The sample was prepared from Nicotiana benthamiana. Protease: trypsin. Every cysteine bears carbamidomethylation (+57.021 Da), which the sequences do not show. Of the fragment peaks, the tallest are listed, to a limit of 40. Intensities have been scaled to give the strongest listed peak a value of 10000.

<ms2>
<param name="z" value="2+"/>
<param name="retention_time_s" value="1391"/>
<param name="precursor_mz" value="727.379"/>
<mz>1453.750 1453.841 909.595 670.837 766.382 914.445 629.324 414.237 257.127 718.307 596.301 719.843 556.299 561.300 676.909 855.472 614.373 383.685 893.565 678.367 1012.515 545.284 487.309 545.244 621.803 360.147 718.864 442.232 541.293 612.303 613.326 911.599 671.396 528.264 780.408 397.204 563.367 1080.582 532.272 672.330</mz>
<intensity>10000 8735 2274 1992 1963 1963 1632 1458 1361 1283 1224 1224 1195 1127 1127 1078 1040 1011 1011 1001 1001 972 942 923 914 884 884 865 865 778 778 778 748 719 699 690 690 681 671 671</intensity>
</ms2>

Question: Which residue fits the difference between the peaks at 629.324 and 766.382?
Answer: Here the gap is 137.058, a match for histidine (H) with its residue mass of 137.059.

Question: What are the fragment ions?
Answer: 532.272 [y4], 629.324 [y5 +P], 766.382 [y6 +H], 1012.515 [y8 +VF], 556.299 [y9++ +V], 613.326 [y10++ +N], 670.837 [y11++ +D], 442.232 [b4], 541.293 [b5 +V], 612.303 [y5-NH3], 414.237 [a4], 718.864 [parent-NH3++], 1453.750 [parent]

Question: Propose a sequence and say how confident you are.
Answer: IDNVVFHPIEDR [99%]